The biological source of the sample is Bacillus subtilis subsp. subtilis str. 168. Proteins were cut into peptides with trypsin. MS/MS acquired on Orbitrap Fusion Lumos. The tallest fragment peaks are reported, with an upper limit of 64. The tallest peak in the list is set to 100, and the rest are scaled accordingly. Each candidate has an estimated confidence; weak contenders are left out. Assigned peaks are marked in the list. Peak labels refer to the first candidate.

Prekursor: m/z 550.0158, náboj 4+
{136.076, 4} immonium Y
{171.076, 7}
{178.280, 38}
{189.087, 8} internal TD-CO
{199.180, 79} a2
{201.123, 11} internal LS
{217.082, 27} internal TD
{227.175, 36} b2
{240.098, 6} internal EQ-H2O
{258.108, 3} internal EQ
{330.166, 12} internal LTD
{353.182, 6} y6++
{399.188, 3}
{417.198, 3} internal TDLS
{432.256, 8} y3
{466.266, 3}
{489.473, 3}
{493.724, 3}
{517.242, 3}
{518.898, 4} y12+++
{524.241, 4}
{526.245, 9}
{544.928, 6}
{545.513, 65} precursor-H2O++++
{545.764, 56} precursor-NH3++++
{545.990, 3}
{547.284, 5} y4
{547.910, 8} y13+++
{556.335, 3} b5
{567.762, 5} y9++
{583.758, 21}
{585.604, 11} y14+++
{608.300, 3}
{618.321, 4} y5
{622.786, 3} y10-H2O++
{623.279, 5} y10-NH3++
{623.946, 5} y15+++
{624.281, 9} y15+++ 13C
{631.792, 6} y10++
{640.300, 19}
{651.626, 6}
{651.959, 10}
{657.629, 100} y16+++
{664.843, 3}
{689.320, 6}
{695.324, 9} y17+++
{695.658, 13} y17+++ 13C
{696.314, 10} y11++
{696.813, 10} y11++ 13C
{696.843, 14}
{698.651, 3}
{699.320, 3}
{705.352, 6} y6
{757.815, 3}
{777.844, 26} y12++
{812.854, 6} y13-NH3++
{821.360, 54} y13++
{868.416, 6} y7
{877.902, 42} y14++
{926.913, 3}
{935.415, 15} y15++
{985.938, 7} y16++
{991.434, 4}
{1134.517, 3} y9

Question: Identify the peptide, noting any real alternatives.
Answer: LLTDLSYEQHEYSADERK - 0.99

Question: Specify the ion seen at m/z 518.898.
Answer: Ion y12+++ is the peak at m/z 518.898: the last 12 residues (YEQHEYSADERK), charge 3+.